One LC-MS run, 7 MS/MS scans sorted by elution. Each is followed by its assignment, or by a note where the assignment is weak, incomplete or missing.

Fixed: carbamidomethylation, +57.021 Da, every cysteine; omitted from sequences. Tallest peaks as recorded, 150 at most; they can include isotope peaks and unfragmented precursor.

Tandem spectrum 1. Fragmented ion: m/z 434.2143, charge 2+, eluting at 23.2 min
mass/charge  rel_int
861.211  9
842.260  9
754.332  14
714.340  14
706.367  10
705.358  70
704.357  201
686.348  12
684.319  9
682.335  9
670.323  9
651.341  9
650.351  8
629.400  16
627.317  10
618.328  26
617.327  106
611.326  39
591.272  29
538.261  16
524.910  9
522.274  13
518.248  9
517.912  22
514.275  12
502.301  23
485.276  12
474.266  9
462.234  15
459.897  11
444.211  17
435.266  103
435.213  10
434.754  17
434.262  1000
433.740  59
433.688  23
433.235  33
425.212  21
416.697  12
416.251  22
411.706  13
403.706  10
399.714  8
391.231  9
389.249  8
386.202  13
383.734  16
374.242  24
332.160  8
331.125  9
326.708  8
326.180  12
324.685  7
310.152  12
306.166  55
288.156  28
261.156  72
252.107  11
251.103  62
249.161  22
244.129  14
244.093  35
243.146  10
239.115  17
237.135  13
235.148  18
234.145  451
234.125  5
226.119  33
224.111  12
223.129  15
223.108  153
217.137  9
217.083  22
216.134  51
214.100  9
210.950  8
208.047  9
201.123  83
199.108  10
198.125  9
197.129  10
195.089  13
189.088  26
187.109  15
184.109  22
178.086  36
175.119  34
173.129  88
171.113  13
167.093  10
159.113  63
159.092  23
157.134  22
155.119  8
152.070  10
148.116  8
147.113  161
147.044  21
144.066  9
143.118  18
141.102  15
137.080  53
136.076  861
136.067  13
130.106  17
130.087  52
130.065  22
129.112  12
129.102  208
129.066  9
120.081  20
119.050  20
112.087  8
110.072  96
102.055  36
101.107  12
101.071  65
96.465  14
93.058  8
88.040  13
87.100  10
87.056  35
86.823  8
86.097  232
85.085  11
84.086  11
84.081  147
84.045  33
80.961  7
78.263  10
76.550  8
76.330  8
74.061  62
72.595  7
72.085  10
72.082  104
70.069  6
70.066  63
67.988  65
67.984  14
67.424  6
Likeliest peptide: YSDQLNK, 95%
Formula: C37H58N10O14 | Explained intensity: 43% | Measured neutral mass: 866.414 Da
Fragment assignments: 84.045 [Q-NH3 immonium], 84.081 [K-NH3 immonium], 85.085 [K-NH3 immonium 13C], 86.097 [L/I immonium], 87.056 [N immonium], 87.100 [L/I immonium 13C], 88.040 [D immonium], 101.071 [Q immonium], 101.107 [K immonium], 129.102 [y1-H2O], 130.087 [y1-NH3], 136.076 [Y immonium], 137.080 [Y immonium 13C], 147.113 [y1], 148.116 [y1 13C], 223.108 [a2], 224.111 [a2 13C], 243.146 [y2-H2O], 244.093 [DQ internal], 244.129 [y2-NH3], 251.103 [b2], 252.107 [b2 13C], 261.156 [y2], 331.125 [SDQ internal], 374.242 [y3], 425.212 [precursor-H2O 2+], 444.211 [SDQL internal], 485.276 [y4-NH3], 502.301 [y4], 617.327 [y5], 618.328 [y5 13C], 686.348 [y6-H2O], 704.357 [y6], 705.358 [y6 13C], 706.367 [y6 13C2]

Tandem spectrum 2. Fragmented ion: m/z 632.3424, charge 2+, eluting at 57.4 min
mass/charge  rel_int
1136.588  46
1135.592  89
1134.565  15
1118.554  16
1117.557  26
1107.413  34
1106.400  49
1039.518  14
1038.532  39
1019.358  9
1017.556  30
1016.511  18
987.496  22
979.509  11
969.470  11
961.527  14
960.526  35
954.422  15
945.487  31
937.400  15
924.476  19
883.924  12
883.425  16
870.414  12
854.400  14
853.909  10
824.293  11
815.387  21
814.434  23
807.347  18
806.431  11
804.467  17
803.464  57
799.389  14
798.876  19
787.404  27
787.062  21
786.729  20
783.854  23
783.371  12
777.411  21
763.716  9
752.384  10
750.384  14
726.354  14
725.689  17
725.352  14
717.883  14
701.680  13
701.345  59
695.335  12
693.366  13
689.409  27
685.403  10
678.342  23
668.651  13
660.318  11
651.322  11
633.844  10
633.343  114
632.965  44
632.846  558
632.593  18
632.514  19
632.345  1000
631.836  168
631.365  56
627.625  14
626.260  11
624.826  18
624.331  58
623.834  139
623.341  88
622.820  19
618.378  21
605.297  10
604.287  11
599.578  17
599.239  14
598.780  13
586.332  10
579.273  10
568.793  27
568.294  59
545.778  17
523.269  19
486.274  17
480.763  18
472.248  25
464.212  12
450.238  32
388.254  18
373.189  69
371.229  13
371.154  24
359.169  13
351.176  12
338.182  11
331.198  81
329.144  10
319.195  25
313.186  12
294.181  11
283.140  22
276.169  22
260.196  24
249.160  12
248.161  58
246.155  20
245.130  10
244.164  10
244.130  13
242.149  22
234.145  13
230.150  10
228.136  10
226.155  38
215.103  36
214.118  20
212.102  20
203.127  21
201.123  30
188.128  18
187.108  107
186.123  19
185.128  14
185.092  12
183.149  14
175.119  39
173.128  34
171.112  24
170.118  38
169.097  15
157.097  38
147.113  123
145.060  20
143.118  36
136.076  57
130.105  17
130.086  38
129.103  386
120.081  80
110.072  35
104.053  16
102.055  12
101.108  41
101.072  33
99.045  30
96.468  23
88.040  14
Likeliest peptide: KPNFVVEMATK, 99%
Formula: C57H94N14O16S | Explained intensity: 56% | Measured neutral mass: 1262.670 Da
Fragment assignments: 101.108 [a1], 102.055 [E immonium], 104.053 [M immonium], 120.081 [F immonium], 129.103 [y1-H2O], 130.086 [y1-NH3], 130.105 [y1-H2O 13C], 147.113 [y1], 226.155 [b2], 230.150 [y2-H2O], 248.161 [y2], 319.195 [y3], 359.169 [PNF internal], 450.238 [y4], 568.294 [y10 2+], 568.793 [y10 2+ 13C], 579.273 [y5], 586.332 [b5], 623.341 [precursor-H2O 2+], 623.834 [precursor-NH3 2+], 624.331 [precursor-NH3 2+ 13C], 632.345 [precursor 2+], 632.846 [precursor 2+ 13C], 633.343 [precursor 2+ 13C2], 633.844 [precursor 2+ 13C3], 678.342 [y6], 685.403 [b6], 777.411 [y7], 814.434 [b7], 924.476 [y8], 945.487 [b8], 1016.511 [b9], 1038.532 [y9], 1117.557 [b10], 1118.554 [b10 13C], 1135.592 [y10], 1136.588 [y10 13C]

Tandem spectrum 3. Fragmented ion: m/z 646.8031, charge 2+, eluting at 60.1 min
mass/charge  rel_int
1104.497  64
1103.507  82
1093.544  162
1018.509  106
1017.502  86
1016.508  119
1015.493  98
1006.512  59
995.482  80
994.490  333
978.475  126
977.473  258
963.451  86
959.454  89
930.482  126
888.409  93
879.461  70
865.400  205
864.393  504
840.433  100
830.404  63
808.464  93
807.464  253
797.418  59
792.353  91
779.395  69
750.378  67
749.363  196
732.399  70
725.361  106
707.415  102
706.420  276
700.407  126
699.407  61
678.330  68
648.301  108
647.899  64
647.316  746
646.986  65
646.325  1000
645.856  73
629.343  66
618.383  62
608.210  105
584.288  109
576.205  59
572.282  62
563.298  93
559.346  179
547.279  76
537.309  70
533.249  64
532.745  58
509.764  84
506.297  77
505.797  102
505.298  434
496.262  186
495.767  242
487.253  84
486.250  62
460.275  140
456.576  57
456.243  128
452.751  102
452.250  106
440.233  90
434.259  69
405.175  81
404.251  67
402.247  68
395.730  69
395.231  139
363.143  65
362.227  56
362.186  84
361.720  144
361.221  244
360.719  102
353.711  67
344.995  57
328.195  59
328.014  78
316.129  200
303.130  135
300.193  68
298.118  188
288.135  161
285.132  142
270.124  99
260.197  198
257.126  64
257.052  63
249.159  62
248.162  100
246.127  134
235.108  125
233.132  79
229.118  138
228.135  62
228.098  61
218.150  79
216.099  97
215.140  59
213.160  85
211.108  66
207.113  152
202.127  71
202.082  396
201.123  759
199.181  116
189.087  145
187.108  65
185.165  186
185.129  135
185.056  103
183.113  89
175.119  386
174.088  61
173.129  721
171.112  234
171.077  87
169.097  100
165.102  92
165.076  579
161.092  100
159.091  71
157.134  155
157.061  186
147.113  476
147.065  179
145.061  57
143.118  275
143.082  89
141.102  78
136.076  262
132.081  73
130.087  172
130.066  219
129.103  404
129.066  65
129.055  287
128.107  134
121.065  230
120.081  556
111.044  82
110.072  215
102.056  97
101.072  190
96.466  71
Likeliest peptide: EWIDADESTVK, 95%
Formula: C56H85N13O22 | Explained intensity: 15% | Measured neutral mass: 1291.592 Da
Fragment assignments: 102.056 [a1], 129.103 [y1-H2O], 130.087 [y1-NH3], 147.113 [y1], 159.091 [W immonium], 288.135 [a2], 298.118 [b2-H2O], 316.129 [b2], 434.259 [y4], 563.298 [y5], 678.330 [y6], 749.363 [y7], 864.393 [y8], 865.400 [y8 13C], 959.454 [y9-H2O], 977.473 [y9], 978.475 [y9 13C]

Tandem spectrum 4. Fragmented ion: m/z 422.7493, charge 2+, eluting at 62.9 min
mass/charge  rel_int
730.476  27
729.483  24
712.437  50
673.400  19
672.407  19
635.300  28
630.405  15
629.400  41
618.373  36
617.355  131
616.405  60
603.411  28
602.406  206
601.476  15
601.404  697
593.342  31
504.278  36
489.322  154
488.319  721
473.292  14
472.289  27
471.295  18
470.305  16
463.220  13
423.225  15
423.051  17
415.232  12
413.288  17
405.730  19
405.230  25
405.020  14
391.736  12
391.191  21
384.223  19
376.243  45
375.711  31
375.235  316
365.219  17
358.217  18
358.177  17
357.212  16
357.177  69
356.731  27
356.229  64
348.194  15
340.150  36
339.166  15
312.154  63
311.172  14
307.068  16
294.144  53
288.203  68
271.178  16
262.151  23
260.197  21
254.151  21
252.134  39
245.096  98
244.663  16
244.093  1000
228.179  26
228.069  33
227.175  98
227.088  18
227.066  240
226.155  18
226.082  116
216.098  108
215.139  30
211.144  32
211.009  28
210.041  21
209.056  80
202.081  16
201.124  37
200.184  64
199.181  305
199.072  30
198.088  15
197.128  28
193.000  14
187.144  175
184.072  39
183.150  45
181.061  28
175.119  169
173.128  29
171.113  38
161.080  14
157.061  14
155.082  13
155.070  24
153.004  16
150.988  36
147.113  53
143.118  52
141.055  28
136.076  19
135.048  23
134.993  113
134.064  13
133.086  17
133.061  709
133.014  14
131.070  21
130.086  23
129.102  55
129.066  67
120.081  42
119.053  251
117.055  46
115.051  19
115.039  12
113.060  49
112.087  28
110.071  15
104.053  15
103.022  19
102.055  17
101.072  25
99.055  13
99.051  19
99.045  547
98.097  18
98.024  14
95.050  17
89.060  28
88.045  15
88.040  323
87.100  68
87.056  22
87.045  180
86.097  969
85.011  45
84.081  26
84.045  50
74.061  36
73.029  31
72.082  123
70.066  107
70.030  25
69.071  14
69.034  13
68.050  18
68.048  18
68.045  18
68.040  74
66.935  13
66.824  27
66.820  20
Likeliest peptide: DQILSLR, 80%
Measured neutral mass: 843.484 Da
Fragment assignments: 84.045 [Q-NH3 immonium], 86.097 [L/I immonium], 87.100 [L/I immonium 13C], 88.040 [a1], 101.072 [Q immonium], 112.087 [R-NH3 immonium], 173.128 [LS-CO internal], 175.119 [y1], 199.181 [IL-CO internal], 200.184 [IL-CO internal 13C], 201.124 [LS internal], 216.098 [a2], 226.082 [b2-H2O], 227.066 [b2-NH3], 227.088 [b2-H2O 13C], 227.175 [IL internal], 228.069 [b2-NH3 13C], 228.179 [IL internal 13C], 244.093 [b2], 244.663 [y4 2+], 245.096 [b2 13C], 271.178 [y2-NH3], 288.203 [y2], 339.166 [b3-H2O], 340.150 [b3-NH3], 356.229 [y6-H2O 2+], 356.731 [y6-H2O 2+ 13C], 357.177 [b3], 358.177 [b3 13C], 375.235 [y3], 470.305 [y4-H2O], 471.295 [y4-NH3], 488.319 [y4], 489.322 [y4 13C], 601.404 [y5], 602.406 [y5 13C], 603.411 [y5 13C2], 712.437 [y6-NH3]

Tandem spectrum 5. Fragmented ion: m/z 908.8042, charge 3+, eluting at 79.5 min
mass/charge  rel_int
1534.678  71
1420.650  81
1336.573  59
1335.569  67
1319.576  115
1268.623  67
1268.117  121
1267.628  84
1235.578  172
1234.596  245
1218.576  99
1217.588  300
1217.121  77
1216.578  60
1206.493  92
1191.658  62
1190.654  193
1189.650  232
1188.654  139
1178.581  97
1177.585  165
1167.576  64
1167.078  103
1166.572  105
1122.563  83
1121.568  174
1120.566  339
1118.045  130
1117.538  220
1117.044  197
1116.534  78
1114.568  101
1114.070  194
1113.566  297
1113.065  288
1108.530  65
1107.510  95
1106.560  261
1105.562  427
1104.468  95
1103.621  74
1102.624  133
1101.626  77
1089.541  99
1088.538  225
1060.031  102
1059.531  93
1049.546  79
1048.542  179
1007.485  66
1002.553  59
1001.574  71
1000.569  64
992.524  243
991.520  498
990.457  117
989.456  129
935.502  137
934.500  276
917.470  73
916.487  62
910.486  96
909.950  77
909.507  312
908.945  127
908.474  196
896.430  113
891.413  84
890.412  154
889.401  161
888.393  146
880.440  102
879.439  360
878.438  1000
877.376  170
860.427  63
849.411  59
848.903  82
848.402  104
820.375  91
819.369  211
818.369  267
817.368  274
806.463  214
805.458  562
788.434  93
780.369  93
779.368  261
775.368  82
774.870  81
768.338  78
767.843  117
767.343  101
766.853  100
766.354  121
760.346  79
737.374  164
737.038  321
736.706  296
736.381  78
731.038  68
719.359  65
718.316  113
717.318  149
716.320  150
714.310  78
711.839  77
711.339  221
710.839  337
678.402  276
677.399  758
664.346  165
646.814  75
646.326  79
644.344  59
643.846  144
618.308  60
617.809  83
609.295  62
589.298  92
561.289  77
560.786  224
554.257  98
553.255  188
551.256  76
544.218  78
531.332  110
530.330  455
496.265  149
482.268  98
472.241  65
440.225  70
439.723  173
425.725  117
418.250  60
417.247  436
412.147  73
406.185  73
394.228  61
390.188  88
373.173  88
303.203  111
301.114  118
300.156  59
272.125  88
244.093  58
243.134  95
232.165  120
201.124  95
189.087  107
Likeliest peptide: no reliable match
Measured neutral mass: 2723.391 Da

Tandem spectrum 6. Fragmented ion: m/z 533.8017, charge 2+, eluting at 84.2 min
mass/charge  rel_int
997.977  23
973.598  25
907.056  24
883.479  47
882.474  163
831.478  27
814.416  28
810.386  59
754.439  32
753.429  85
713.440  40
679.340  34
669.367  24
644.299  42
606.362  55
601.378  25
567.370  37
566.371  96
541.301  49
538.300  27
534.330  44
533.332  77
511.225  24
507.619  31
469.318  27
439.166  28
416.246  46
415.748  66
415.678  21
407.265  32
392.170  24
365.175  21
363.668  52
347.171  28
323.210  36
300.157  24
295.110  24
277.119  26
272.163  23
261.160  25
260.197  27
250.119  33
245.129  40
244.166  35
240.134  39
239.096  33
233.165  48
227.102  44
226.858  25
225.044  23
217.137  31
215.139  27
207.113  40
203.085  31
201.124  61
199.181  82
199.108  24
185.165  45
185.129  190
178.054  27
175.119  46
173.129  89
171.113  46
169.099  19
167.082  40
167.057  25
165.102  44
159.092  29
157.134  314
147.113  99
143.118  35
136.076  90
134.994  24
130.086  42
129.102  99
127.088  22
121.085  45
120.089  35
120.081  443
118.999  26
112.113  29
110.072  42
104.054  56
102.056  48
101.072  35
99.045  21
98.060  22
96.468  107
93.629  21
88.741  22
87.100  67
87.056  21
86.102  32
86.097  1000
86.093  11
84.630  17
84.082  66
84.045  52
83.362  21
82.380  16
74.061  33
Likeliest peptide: ALEFAQFIK, 85%
Formula: C52H79N11O13 | Explained intensity: 52% | Measured neutral mass: 1065.589 Da
Fragment assignments: 84.045 [E-H2O immonium], 84.082 [K-NH3 immonium], 86.097 [L/I immonium], 87.100 [L/I immonium 13C], 101.072 [Q immonium], 102.056 [E immonium], 120.081 [F immonium], 121.085 [F immonium 13C], 129.102 [y1-H2O], 130.086 [y1-NH3], 147.113 [y1], 157.134 [a2], 185.129 [b2], 233.165 [FI-CO internal], 260.197 [y2], 261.160 [FI internal], 277.119 [EF internal], 347.171 [FAQ internal], 407.265 [y3], 606.362 [y5], 753.429 [y6], 754.439 [y6 13C], 882.474 [y7], 883.479 [y7 13C]

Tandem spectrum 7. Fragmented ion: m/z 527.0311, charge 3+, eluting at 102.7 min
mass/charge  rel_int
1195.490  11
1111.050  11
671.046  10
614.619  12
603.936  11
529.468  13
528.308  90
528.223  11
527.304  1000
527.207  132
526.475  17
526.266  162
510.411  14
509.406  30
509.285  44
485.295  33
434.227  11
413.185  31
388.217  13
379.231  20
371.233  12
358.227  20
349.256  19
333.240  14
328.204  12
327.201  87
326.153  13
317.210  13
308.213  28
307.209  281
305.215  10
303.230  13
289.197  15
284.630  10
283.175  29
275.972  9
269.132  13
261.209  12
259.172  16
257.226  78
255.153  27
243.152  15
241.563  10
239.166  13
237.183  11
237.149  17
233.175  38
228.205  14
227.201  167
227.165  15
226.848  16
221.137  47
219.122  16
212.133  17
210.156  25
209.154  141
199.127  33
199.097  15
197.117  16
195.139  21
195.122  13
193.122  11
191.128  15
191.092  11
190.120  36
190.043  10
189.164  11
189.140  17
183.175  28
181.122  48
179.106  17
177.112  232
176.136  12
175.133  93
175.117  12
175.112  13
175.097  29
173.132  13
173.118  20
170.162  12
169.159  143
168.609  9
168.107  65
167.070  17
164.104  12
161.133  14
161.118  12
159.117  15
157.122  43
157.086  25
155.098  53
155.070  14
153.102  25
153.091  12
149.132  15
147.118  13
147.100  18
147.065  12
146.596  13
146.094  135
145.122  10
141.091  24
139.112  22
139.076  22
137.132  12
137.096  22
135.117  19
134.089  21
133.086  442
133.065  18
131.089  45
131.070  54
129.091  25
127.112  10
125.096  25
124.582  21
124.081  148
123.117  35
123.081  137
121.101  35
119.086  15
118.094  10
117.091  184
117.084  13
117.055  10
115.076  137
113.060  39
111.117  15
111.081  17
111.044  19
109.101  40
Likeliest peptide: no peptide assigned
Measured neutral mass: 1578.071 Da

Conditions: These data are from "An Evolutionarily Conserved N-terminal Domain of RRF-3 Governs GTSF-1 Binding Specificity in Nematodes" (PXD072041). The study covers Caenorhabditis briggsae and Pristionchus pacificus. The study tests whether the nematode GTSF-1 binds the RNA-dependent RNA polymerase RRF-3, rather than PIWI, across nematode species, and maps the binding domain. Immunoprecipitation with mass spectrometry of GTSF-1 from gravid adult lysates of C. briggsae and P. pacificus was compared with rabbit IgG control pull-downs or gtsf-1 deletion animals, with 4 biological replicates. Conditions of this sample: material: whole animals (gravid adults); genotype: wild type; treatment: IgG control (rabbit IgG); time: adult; extract: immunoprecipitation. The protease here was trypsin. Note that the data were acquired on Q Exactive Plus with HCD fragmentation.